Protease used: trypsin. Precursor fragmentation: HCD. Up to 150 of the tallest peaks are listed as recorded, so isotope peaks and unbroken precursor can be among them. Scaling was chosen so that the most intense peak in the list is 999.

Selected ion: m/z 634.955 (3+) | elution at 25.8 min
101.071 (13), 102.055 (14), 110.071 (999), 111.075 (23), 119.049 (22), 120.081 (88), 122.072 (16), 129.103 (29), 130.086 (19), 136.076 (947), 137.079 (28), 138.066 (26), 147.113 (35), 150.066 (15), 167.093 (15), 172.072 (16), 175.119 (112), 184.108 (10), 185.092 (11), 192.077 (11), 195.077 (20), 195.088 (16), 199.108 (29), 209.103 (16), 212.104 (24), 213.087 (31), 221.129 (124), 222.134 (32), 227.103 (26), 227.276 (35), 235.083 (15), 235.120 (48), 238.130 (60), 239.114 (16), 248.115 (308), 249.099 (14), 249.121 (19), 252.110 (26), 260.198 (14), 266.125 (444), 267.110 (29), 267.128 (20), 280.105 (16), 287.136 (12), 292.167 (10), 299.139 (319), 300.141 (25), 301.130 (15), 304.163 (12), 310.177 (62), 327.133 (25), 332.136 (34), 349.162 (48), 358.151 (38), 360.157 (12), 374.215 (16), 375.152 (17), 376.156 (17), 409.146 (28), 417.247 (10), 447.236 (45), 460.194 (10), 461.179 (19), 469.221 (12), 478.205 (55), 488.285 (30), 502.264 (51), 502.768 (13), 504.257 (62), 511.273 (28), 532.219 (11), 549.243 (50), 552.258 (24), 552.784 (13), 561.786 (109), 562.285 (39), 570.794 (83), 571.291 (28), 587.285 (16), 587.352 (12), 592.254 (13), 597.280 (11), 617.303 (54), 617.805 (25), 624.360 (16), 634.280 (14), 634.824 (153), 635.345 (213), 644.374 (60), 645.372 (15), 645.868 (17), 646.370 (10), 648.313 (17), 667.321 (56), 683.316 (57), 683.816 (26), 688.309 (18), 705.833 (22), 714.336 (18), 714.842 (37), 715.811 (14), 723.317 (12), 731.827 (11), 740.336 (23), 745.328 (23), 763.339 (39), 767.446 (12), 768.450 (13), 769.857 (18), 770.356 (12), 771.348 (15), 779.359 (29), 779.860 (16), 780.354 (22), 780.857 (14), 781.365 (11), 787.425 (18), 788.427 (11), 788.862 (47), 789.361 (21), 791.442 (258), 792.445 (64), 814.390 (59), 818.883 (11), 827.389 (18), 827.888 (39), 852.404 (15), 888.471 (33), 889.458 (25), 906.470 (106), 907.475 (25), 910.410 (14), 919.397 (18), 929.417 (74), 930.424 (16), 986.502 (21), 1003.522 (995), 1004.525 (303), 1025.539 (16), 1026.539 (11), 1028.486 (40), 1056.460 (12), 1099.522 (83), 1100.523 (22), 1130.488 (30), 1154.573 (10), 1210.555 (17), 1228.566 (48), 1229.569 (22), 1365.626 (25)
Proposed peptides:
  YYPNHEAVDFYGHYK (prob. 0.99)
Mods: none
Formula: C91H115N21O25
Calculated mass: 1901.8373 Da
Bond coverage: 13 of 14
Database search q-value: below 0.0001
Measured neutral mass: 1901.843 Da
Order not fixed by the main ion series: none
Assignments:
  147.113 y1
  310.177 y2
  447.236 y3
  504.257 y4
  667.321 y5
  814.390 y6
  929.417 y7
  1028.486 y8
  1099.522 y9
  1228.566 y10
  1365.626 y11
  683.316 y11++
  740.336 y12++
  788.862 y13++
  327.133 b2
  129.103 y1-H2O
  130.086 y1-NH3
  292.167 y2-H2O
  1210.555 y10-H2O
  731.827 y12-NH3++
  299.139 a2
  167.093 internal GH-CO
  184.108 internal PN-CO
  195.088 internal GH
  212.104 internal PN
  239.114 internal HE-CO
  249.099 internal HE-H2O
  252.110 internal NH
  267.110 internal HE
  301.130 internal HY
  349.162 internal PNH
  358.151 internal YGH
  478.205 internal PNHE
  549.243 internal PNHEA
  648.313 internal PNHEAV
  102.055 Imm-E
  110.071 Imm-H
  120.081 Imm-F
  136.076 Imm-Y
  111.075 Imm-H isotope
  137.079 Imm-Y isotope
  300.141 a2 isotope
  683.816 y11++ isotope
  789.361 y13++ isotope
  930.424 y7 isotope
  1100.523 y9 isotope
  1229.569 y10 isotope